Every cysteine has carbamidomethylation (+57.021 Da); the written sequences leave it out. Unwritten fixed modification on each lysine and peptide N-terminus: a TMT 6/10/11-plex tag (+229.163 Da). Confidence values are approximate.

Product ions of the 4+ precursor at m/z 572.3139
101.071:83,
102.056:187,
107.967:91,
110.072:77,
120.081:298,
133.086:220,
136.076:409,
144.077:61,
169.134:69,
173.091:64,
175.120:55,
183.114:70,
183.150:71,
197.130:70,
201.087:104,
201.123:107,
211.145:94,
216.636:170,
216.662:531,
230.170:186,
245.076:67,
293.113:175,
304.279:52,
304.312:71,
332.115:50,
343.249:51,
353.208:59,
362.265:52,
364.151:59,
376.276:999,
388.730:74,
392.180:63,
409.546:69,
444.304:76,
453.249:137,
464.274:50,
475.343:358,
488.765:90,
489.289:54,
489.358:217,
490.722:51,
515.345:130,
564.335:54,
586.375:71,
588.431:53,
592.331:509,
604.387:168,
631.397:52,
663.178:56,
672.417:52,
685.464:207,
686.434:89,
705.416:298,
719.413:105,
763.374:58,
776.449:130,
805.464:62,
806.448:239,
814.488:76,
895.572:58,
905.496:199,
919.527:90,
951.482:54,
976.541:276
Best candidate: FSQLAEAYEVLSDEVK - secure
Elemental formula: C98[13C]8H166N20[15N]2O33; Precursor mass error: +3.0 ppm; Intensity explained: 60%; Backbone bonds with an ion: 12 of 15; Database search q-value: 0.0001; Measured neutral mass: 2285.226 Da; Residues whose order the peaks leave open: F1-S2, Y8-V10
Labelled peaks: [(376.28, "y1 +K"), (475.34, "y2 +V"), (604.39, "y3 +E"), (719.41, "y4 +D"), (806.45, "y5 +S"), (919.53, "y6 +L"), (464.27, "b2 +FS"), (592.33, "b3 +Q"), (705.42, "b4 +L"), (776.45, "b5 +A"), (905.50, "b6 +E"), (976.54, "b7 +A"), (586.38, "y3-H2O"), (564.34, "a3"), (173.09, "int AE-CO"), (183.11, "int LS-H2O"), (201.09, "int AE"), (201.12, "int LS"), (245.08, "int DE"), (293.11, "int YE"), (364.15, "int EAY"), (392.18, "int YEV"), (101.07, "immonium Q"), (102.06, "immonium E"), (120.08, "immonium F"), (136.08, "immonium Y"), (230.17, "cleaved tag")]

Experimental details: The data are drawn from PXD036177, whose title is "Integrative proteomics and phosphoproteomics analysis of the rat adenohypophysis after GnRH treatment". The material is from Rattus norvegicus. The digestion used trypsin. How were the spectra acquired? On Q Exactive HF, using HCD.